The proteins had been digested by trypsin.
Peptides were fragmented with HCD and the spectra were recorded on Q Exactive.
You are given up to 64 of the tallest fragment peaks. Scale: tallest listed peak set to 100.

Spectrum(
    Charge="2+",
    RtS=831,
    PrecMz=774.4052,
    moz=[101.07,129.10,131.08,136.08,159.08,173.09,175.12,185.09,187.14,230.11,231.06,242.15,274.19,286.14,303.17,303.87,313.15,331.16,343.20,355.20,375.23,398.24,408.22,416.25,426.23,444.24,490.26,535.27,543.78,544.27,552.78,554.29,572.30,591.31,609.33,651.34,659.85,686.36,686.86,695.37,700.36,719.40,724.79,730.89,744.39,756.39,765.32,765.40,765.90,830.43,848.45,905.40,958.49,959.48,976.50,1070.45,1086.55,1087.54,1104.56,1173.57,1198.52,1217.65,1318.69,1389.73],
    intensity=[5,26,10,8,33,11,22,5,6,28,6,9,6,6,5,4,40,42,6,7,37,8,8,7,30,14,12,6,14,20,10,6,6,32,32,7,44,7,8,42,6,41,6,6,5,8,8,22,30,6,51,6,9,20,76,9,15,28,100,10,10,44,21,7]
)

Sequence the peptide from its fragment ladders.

For precursor m/z 774.4052 and charge 2+: neutral mass 1546.796 Da.

y series, C-terminal end first, starting from the mass of water plus a proton (19.018):
y1 175.12: +156.10 = R
y2 274.19: +99.07 = V
y3 375.23: +101.04 = T
y4 490.26: +115.03 = D
y5 591.31: +101.05 = T
y6 719.40: +128.09 = K
y7 848.45: +129.05 = E
y8 976.50: +128.05 = Q
y9 1104.56: +128.06 = Q
y10 1217.65: +113.09 = L/I
y11 1318.69: +101.04 = T
y12 1389.73: +71.04 = A
Delta mass, final y ion to intact peptide (MH+): 158.07 = a gap consistent with A + S, or G + T

b series (read from the N-terminus; start 1.007, a proton):
b2 159.08: +158.07 = a gap consistent with A + S, or G + T
b3 230.11: +71.03 = A
b4 331.16: +101.05 = T
b5 444.24: +113.08 = L/I
b6 572.30: +128.06 = Q
b7 700.36: +128.06 = Q
b(n) 1173.57: +473.21 = a gap (residues unknown)
Last b ion to whole peptide (MH+, less water): 356.22 = a gap (residues unknown)

Reading, N- to C-terminus: [158.07 Da]ATLQQEKTDTVR (unresolved stretches are given as masses). Leu and Ile weigh the same, so both are written L.

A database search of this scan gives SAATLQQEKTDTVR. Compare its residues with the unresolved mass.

The gap of 158.07 is SA, calculated 158.069.
The peptide's calculated mass is 1546.795 Da.

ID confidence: 99%
Explained peaks:
Q immonium: 101.07
a2: 131.08
b2: 159.08
int AT: 173.09
y1: 175.12
b3: 230.11
int LQ: 242.15
y2: 274.19
a4: 303.17
b4-H2O: 313.15
b4: 331.16
int TLQ: 343.20
y3: 375.23
a5: 416.25
b5-H2O: 426.23
b5: 444.24
y4: 490.26
y9-H2O^2: 543.78
y9-NH3^2: 544.27
y9^2: 552.78
b6-H2O: 554.29
b6: 572.30
y5: 591.31
y10^2: 609.33
y11-NH3^2: 651.34
y11^2: 659.85
y12-H2O^2: 686.36
y12-NH3^2: 686.86
y12^2: 695.37
b7: 700.36
y6: 719.40
y13^2: 730.89
precursor-H2O^2: 765.40
precursor-NH3^2: 765.90
y7-H2O: 830.43
y7: 848.45
y8-H2O: 958.49
y8-NH3: 959.48
y8: 976.50
y9-H2O: 1086.55
y9-NH3: 1087.54
y9: 1104.56
b11: 1173.57
y10: 1217.65
y11: 1318.69
y12: 1389.73